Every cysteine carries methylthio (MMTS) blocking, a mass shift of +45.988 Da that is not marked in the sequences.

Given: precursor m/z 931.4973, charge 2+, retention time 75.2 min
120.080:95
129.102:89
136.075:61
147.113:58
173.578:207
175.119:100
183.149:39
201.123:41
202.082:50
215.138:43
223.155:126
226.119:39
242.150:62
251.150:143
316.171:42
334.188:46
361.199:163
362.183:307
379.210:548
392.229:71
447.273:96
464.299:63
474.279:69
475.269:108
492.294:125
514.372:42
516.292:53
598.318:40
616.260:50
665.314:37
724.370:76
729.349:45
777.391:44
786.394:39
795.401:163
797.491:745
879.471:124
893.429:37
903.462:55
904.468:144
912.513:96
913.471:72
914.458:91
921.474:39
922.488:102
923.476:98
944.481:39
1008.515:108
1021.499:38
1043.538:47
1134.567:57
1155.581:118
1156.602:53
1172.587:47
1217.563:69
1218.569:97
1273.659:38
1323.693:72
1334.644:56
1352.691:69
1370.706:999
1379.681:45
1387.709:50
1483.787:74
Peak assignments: y1 +R (175.119), y4 +LIL (514.372), y7 +GPE (797.491), y8 +N[+0.9840] (912.513), y10 +ME (1172.587), y11 +T (1273.659), y12 +P (1370.706), y13 +I (1483.787), b2 +QL (242.150), b3 +H (379.210), b4 +I (492.294), y10-17 (1155.581), y12-18 (1352.691), b3-18 (361.199), b3-17 (362.183), b4-18 (474.279), b4-17 (475.269), a4 (464.299), precursor-18^2 (922.488), internal LH-28 (223.155), internal LH (251.150)
Plausible peptides: {"QLHIPTMEN[+0.9840]GPELILR": 0.99}
Calculated mass: 1860.9768 Da
Precursor error: +1.8 ppm
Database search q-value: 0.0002
Organism: Mus musculus
Observed mass: 1860.980 Da
Order not fixed by the main ion series: Q1-L2, M7-E8, G10-E12

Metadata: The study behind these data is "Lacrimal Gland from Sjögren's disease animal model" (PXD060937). Sample: Mus musculus. Digested with trypsin. Instrument = Orbitrap Fusion ETD; fragmentation = HCD.